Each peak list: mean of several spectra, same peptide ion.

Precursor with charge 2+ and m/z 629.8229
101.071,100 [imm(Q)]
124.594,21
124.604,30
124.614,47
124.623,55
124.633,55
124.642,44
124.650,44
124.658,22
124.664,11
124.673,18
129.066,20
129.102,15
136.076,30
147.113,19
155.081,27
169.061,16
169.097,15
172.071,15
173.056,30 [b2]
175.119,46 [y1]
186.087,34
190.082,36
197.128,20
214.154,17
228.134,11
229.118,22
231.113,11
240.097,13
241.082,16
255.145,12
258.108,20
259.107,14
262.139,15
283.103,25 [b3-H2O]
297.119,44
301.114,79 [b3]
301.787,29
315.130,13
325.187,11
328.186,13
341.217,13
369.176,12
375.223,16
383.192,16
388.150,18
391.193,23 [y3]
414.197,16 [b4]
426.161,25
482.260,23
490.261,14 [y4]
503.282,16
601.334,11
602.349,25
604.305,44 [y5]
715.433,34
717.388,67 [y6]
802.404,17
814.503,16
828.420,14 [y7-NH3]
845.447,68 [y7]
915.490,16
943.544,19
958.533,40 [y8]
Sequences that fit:
#1 DGQLQLNVTDR (prob. 99%)
Elemental formula: C51H87N17O20; Matched intensity: 33%; Bonds covered: 8 of 10; Protein's organism: Escherichia coli; Order not shown by the fragments: D1-G2, T9-D10

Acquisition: In terms of species, the sample is from Escherichia coli. Fragmented by HCD.